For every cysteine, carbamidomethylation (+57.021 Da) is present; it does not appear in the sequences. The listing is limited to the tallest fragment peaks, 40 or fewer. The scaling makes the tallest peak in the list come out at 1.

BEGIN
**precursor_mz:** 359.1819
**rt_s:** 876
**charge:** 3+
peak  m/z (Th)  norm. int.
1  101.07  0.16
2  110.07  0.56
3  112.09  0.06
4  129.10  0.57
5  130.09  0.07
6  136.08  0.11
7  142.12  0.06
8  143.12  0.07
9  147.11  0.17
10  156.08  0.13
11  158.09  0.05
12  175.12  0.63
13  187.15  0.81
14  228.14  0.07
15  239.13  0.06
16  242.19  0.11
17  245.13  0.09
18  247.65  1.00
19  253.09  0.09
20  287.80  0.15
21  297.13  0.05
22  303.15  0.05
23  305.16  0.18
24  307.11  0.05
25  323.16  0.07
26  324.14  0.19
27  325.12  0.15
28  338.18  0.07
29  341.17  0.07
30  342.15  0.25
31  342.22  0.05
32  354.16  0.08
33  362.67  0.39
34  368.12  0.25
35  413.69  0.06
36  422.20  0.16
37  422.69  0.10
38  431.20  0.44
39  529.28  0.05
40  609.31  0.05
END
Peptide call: TIHN[Deamidated]DYRR (confidence 99%)
Monoisotopic mass: 1074.5207 Da
Explained intensity: 66%
Organism: Homo sapiens
Precursor neutral mass: 1074.524 Da
Order taken from the database: T1-I2, Y6-R7
Matched peaks: H immonium at 110.07 | R-NH3 immonium at 112.09 | Y immonium at 136.08 | y1-NH3 at 158.09 | y1 at 175.12 | a2 at 187.15 | y3-NH3 2+ at 239.13 | y3 2+ at 247.65 | HN[Deamidated] internal at 253.09 | y6 3+ at 287.80 | y4 2+ at 305.16 | y5-NH3 2+ at 354.16 | y5 2+ at 362.67 | HN[Deamidated]D internal at 368.12 | y6-H2O 2+ at 422.20 | y6-NH3 2+ at 422.69 | y6 2+ at 431.20 | y4 at 609.31

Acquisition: The sample was taken from Homo sapiens. Conditions of this sample: material: saliva; clinical group: healthy. Protease for the digest: trypsin. Fragment ions were generated by HCD.